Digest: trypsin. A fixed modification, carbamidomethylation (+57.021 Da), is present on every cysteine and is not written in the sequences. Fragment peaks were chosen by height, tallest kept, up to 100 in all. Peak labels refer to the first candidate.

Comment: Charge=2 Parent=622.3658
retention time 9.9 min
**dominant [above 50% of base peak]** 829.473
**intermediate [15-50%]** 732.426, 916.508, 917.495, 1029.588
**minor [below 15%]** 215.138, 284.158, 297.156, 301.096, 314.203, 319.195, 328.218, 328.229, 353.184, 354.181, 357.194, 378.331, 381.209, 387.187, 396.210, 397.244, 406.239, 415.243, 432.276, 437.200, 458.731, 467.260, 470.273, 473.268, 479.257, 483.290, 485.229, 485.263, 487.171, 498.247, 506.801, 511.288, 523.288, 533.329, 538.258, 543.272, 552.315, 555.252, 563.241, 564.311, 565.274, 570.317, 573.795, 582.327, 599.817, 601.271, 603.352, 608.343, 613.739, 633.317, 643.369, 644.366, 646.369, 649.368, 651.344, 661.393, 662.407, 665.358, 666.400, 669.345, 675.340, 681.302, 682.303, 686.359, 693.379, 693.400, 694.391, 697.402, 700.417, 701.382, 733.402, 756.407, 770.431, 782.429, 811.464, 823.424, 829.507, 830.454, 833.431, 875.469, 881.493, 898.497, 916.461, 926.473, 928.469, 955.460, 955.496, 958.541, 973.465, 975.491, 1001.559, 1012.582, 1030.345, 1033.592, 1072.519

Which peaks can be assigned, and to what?
| m/z | ion |
|---|---|
| 829.473 | y8 |
| 1029.588 | y10 |
| 916.508 | y9 |
| 732.426 | y7 |
| 415.243 | y8^2+ |
| 533.329 | y5 |
| 582.327 | internal-PAQTLA |
| 898.497 | y9-H2O |
| 215.138 | b2 |
| 432.276 | y4 |
| 397.244 | b4-H2O |
| 661.393 | y6 |
| 1012.582 | y10-NH3 |
| 319.195 | y3 |
| 644.366 | y6-NH3 |
| 406.239 | y8-H2O^2+ |
| 811.464 | y8-H2O |
| 328.218 | b3 |
| 297.156 | internal-PAQ |
| 643.369 | y6-H2O |
| 693.400 | b7-H2O |
| 511.288 | internal-PAQTL |

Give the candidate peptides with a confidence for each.
TLISPAQTLATK
Reliability: 99%

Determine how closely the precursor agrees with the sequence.
Using the theoretical m/z of 622.3665, one obtains an error of -1.0 ppm.

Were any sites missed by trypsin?
None were missed.

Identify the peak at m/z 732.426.
m/z 732.426 corresponds to y7, i.e. the last 7 residues (AQTLATK), charge 1+.

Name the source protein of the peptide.
T-complex protein 11 (Tcp11, Q01755), residues 551 to 562.